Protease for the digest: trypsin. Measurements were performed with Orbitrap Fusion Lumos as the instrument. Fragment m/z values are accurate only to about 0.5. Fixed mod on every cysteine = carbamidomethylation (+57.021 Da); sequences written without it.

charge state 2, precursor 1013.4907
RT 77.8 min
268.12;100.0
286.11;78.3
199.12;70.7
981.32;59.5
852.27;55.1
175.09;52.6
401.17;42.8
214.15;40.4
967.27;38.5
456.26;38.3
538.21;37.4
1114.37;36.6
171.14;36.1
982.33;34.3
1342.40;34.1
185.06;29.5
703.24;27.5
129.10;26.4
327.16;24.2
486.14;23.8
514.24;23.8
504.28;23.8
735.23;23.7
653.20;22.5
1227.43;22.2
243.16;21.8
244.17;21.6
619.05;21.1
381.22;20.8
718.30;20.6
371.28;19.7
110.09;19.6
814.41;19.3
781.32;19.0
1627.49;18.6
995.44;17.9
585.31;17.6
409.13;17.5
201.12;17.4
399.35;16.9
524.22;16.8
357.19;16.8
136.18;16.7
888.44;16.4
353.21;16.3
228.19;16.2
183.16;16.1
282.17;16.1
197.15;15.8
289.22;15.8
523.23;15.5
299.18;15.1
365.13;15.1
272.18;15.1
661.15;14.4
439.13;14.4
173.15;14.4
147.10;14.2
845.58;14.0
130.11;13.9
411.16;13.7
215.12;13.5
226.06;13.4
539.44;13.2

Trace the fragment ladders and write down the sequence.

Precursor neutral mass is 2024.967 Da (m/z 1013.4907, charge state 2+).

y series, reading in from the C-terminus, initial value water plus a proton (19.018):
y1 175.09: +156.07 = R
y3 409.13: +234.04 = a mass that would fit A + Y, or F + S, or H + P, or M(+15.99) + S
y4 538.21: +129.08 = E
y5 653.20: +114.99 = D
y7 852.27: +199.07 = a mass that would fit A + K/Q
y8 967.27: +115.00 = D
y9 1114.37: +147.10 = F
y10 1227.43: +113.06 = L/I
y11 1342.40: +114.97 = D
y? 1627.49: +285.09 = a mass that would fit E + R, or V + W
Whole peptide (MH+) minus the last y ion: 398.48 = unidentified residues

b series, reading in from the N-terminus, initial value a proton (1.007):
b2 199.12: +198.11 = a mass that would fit P + T, or V + V
b3 286.11: +86.99 = S

From b 286.11, y 1627.49 and the neutral mass: 113.38 = L/I

Result: <gap 198.11>SL<gap 285.09>DLFD<gap 199.07>DE<gap 234.04>R, incomplete where a mass is shown. Leu and Ile weigh the same, so both are written L.

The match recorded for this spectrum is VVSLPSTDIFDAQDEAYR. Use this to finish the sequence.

VV weighs 198.137, for the gap of 198.11.
PST weighs 285.132, for the gap of 285.09.
AQ weighs 199.096, for the gap of 199.07.
AY weighs 234.100, for the gap of 234.04.
Total: 2024.969 Da calculated, 2024.967 Da from the precursor.

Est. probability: 0.99
Fragment annotation:
  171.14 a_2
  175.09 y_1
  199.12 b_2
  268.12 b_3-H2O
  286.11 b_3
  381.22 b_4-H2O
  409.13 y_3
  538.21 y_4
  653.20 y_5
  781.32 b_8-H2O or y_6
  814.41 y_14++
  852.27 y_7
  967.27 y_8
  1114.37 y_9
  1227.43 y_10
  1342.40 y_11
  1627.49 y_14